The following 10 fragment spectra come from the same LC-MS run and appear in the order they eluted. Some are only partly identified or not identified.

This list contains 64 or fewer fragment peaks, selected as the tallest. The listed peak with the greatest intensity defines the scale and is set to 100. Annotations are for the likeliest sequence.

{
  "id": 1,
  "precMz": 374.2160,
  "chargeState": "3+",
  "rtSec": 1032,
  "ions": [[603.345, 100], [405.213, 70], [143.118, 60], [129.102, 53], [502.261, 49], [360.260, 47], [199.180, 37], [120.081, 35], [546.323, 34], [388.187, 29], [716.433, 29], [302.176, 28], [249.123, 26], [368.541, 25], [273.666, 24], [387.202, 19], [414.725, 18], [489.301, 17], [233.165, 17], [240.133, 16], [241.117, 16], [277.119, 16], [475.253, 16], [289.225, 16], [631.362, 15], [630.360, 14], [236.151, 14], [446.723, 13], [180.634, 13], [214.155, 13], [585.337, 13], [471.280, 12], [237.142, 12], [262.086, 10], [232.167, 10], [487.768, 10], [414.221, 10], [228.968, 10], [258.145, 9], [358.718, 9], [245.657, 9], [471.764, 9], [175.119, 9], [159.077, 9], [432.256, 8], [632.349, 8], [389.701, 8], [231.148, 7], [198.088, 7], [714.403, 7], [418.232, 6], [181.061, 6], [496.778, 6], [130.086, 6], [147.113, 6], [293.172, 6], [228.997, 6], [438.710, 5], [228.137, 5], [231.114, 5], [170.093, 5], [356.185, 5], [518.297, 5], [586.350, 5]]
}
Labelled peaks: none made
Ranked matches: unidentified

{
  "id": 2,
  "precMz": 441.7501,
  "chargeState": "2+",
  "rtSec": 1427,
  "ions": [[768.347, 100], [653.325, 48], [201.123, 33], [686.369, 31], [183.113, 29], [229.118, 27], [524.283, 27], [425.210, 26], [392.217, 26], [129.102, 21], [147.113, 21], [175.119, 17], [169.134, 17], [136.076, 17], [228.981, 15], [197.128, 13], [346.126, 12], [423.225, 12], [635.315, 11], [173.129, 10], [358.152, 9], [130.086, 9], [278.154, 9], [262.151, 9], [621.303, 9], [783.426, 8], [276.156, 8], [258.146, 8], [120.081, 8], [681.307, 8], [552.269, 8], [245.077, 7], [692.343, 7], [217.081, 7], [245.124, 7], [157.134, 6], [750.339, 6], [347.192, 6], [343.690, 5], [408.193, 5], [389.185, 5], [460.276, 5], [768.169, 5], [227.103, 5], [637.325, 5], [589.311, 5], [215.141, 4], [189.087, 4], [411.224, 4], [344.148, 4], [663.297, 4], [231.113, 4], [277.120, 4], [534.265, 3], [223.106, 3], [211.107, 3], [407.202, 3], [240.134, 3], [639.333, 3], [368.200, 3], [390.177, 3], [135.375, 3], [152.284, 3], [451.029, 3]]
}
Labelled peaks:
m/z 147.113: y1
m/z 276.156: y2
m/z 347.192: y3
m/z 460.276: y4
m/z 686.369: y6
m/z 343.690: y6²⁺
m/z 783.426: y7
m/z 392.217: y7²⁺
m/z 197.128: b2
m/z 423.225: b4
m/z 129.102: y1-H2O
m/z 130.086: y1-NH3
m/z 258.146: y2-H2O
m/z 169.134: a2
m/z 411.224: int. PELA
Ranked matches: {"VPPELAEK": 0.99}
Peptide ends: one end was not made by the enzyme

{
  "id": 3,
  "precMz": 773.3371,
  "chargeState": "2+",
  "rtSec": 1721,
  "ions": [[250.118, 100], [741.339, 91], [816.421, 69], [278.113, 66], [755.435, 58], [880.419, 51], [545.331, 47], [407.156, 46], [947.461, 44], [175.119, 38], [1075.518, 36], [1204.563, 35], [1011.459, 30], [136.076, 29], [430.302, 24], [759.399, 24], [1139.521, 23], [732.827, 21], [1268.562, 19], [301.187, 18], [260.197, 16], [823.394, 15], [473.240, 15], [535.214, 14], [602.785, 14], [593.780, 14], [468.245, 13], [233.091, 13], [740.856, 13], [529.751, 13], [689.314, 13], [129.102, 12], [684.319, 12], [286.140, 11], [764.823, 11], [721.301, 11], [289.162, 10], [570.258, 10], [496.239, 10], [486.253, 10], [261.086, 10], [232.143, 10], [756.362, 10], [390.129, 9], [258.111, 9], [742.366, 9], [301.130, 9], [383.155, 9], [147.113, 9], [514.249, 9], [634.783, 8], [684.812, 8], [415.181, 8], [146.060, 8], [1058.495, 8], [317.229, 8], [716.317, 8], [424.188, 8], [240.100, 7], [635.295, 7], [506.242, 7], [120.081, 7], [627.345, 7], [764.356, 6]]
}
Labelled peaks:
m/z 175.119: y1
m/z 317.229: y2
m/z 823.394: y6
m/z 880.419: y7
m/z 1011.459: y8
m/z 1139.521: y9
m/z 570.258: y9²⁺
m/z 1268.562: y10
m/z 634.783: y10²⁺
m/z 716.317: y11²⁺
m/z 278.113: b2
m/z 407.156: b3
m/z 535.214: b4
m/z 759.399: y6-CH4SO
m/z 816.421: y7-CH4SO
m/z 947.461: y8-CH4SO
m/z 1075.518: y9-CH4SO
m/z 1204.563: y10-CH4SO
m/z 602.785: y10-CH4SO²⁺
m/z 684.319: y11-CH4SO²⁺
m/z 261.086: b2-NH3
m/z 390.129: b3-NH3
m/z 250.118: a2
m/z 741.339: precursor-CH4SO²⁺
m/z 764.823: precursor-NH3²⁺
m/z 136.076: imm. Y
Ranked matches: {"NYEQMGPM(ox)MMK(me)R": 0.35, "NYEQMGPMM(ox)MK(me)R": 0.30, "NYEQMGPMMM(ox)K(me)R": 0.25}

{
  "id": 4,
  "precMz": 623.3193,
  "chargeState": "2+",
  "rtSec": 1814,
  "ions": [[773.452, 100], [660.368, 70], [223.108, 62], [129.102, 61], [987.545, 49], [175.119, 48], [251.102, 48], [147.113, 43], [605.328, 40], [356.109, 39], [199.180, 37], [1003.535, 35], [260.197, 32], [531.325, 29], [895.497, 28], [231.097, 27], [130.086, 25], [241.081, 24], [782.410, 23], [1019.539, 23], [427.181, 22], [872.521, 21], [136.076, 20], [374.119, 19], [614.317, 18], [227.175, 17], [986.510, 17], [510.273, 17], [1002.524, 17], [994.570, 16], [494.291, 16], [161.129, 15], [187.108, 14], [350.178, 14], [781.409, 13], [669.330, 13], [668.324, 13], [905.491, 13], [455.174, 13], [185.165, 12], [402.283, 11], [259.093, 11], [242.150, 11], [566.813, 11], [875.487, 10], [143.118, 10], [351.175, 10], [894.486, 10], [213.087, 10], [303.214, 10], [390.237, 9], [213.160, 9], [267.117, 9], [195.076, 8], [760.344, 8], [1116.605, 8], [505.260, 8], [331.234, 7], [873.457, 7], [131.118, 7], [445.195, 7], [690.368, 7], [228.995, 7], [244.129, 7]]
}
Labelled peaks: none made
Ranked matches: not identified

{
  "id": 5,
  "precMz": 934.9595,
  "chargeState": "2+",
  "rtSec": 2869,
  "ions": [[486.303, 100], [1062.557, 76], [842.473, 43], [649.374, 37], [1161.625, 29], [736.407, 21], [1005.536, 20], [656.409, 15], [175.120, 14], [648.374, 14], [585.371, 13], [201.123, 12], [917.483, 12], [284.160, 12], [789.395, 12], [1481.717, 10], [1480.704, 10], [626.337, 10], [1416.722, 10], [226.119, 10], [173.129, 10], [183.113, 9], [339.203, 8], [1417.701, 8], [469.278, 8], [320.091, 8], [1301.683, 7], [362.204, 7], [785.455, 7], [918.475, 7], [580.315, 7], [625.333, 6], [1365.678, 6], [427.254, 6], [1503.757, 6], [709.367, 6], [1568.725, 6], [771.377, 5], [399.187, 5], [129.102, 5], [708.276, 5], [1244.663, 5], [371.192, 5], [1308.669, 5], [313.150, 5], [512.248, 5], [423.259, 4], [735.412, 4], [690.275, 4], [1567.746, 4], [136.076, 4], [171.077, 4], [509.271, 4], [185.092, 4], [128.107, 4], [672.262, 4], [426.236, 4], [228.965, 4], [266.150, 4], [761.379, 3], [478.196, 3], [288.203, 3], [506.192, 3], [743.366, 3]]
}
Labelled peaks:
m/z 175.120: y1
m/z 288.203: y2
m/z 486.303: y4
m/z 585.371: y5
m/z 656.409: y6
m/z 785.455: y7
m/z 842.473: y8
m/z 1005.536: y9
m/z 1062.557: y10
m/z 201.123: b2
m/z 469.278: y4-NH3
m/z 183.113: b2-H2O
m/z 284.160: b3-H2O
m/z 371.192: b4-H2O
m/z 173.129: a2
m/z 136.076: imm. Y
Ranked matches: {"VTTSDGMIGYGEAVPTLR as its M+2 isotope": 0.90}

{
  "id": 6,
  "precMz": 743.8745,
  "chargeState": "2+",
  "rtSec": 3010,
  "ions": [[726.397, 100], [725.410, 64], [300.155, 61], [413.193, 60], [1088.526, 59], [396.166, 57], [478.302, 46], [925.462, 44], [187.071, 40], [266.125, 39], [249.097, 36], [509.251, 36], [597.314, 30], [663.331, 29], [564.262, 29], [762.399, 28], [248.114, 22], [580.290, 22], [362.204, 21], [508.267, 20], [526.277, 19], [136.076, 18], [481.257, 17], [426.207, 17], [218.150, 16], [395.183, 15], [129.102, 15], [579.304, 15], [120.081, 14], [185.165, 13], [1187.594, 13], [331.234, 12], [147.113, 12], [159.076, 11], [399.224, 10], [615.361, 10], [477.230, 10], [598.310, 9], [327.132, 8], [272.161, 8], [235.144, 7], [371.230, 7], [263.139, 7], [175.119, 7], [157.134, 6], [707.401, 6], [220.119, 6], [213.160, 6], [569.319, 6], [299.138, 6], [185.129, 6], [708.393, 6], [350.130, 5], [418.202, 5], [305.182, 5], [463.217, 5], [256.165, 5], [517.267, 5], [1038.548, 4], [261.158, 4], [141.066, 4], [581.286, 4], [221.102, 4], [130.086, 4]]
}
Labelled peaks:
m/z 147.113: y1
m/z 218.150: y2
m/z 305.182: y3
m/z 362.204: y4
m/z 477.230: y5
m/z 564.262: y6
m/z 663.331: y7
m/z 762.399: y8
m/z 925.462: y9
m/z 1088.526: y10
m/z 1187.594: y11
m/z 187.071: b2
m/z 300.155: b3
m/z 399.224: b4
m/z 129.102: y1-H2O
m/z 130.086: y1-NH3
m/z 159.076: a2
m/z 272.161: a3
m/z 371.230: a4
m/z 136.076: imm. Y
Ranked matches: {"GELVYYVVSDGSAK": 0.99}

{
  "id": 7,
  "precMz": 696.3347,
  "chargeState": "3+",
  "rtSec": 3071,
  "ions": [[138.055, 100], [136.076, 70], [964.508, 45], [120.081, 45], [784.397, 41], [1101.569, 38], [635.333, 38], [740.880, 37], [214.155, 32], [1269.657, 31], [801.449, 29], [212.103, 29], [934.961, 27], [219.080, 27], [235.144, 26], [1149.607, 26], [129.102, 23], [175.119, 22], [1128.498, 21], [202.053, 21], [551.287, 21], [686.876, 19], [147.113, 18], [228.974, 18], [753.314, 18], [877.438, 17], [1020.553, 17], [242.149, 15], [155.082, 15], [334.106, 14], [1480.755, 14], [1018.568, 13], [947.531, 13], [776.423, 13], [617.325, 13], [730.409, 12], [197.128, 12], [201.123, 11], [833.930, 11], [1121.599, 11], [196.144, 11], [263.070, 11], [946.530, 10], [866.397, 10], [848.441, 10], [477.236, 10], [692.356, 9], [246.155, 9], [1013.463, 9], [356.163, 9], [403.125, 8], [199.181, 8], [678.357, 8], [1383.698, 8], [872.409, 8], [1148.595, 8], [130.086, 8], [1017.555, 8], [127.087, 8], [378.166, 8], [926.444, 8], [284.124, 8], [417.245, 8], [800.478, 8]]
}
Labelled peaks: none made
Ranked matches: no reliable match

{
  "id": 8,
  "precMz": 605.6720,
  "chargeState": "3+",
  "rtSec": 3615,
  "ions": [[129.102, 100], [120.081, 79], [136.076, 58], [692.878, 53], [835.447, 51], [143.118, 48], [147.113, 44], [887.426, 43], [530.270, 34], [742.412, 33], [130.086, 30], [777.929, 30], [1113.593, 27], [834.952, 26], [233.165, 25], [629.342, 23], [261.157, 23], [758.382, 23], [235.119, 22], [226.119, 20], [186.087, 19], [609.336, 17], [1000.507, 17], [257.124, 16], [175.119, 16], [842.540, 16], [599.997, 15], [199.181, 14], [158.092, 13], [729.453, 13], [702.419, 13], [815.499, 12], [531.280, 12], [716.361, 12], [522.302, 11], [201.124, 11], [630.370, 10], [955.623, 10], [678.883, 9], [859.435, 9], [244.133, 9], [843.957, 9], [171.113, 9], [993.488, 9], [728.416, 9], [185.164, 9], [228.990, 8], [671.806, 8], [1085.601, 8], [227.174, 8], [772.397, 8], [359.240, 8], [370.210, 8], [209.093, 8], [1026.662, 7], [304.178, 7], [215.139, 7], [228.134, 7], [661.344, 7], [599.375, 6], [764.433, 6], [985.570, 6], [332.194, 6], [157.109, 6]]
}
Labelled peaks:
m/z 147.113: y1
m/z 261.157: y2
m/z 332.194: y3
m/z 702.419: y6
m/z 815.499: y7
m/z 522.302: y9²⁺
m/z 304.178: b2
m/z 530.270: b4
m/z 629.342: b5
m/z 772.397: b6
m/z 1000.507: b8
m/z 1113.593: b9
m/z 742.412: b12²⁺
m/z 777.929: b13²⁺
m/z 834.952: b14²⁺
m/z 129.102: y1-H2O
m/z 130.086: y1-NH3
m/z 244.133: y2-NH3
m/z 257.124: b4-NH3²⁺
m/z 1085.601: a9
m/z 599.997: precursor-NH3³⁺
m/z 120.081: imm. F
m/z 835.447: b14²⁺ 13C
Ranked matches: {"RFPEVE(me)EVLKEIANK": 0.15, "RFPEVEE(me)VLKEIANK": 0.15}

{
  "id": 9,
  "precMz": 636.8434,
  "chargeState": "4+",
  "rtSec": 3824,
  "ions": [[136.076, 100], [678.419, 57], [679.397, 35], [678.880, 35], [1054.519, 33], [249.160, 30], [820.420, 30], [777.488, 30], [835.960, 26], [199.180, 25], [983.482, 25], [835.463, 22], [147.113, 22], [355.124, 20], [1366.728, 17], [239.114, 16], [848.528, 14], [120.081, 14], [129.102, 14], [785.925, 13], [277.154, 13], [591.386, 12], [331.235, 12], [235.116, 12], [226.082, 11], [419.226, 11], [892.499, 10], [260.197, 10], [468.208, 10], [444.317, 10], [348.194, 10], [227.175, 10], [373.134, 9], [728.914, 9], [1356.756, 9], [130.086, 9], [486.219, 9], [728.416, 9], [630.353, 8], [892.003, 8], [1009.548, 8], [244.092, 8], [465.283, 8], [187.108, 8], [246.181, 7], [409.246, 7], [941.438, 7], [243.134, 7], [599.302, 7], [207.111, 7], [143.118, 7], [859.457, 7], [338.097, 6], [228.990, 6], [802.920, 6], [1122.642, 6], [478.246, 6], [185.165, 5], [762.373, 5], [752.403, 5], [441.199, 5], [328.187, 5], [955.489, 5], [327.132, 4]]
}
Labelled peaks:
m/z 147.113: y1
m/z 246.181: y2
m/z 409.246: y3
m/z 1009.548: y8
m/z 1122.642: y9
m/z 630.353: y10²⁺
m/z 1356.756: y11
m/z 678.880: y11²⁺
m/z 728.416: y12²⁺
m/z 785.925: y13²⁺
m/z 835.463: y14²⁺
m/z 892.003: y15²⁺
m/z 244.092: b2
m/z 373.134: b3
m/z 486.219: b4
m/z 599.302: b5
m/z 762.373: b6
m/z 129.102: y1-H2O
m/z 130.086: y1-NH3
m/z 226.082: b2-H2O
m/z 355.124: b3-H2O
m/z 468.208: b4-H2O
m/z 328.187: int. IVD
m/z 136.076: imm. Y
m/z 728.914: y12²⁺ 13C
m/z 835.960: y14²⁺ 13C
m/z 892.499: y15²⁺ 13C
Ranked matches: {"ENELIYIVDVPHLK(me)EETVYVK": 0.55, "ENELIYIVDVPHLKE(me)ETVYVK": 0.20, "ENELIYIVDVPHLKEE(me)TVYVK": 0.15}

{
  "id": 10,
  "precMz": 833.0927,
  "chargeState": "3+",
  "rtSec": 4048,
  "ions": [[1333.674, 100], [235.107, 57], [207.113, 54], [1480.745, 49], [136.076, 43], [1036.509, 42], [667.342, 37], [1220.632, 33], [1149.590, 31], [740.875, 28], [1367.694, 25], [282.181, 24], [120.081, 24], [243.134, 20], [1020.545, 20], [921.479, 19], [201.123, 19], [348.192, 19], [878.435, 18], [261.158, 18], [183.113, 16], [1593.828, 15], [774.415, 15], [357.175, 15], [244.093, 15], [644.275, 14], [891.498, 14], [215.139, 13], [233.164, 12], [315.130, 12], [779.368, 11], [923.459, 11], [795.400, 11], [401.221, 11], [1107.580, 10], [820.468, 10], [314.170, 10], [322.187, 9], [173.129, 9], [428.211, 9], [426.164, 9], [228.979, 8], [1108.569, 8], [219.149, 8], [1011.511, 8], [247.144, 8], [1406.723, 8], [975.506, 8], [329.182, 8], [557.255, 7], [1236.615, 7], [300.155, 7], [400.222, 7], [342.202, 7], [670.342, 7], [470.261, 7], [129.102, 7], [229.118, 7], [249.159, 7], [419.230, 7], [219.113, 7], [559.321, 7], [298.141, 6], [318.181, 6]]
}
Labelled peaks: none made
Ranked matches: no reliable match

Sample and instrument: The sample: organism: Metallosphaera javensis and Candidatus Micrarchaeota ARM-1; material: whole cells; treatment: co-culture with symbiont ARM-1. The enzyme used for digestion was trypsin. Tandem mass spectra were obtained on Orbitrap Exploris 480 by means of HCD fragmentation.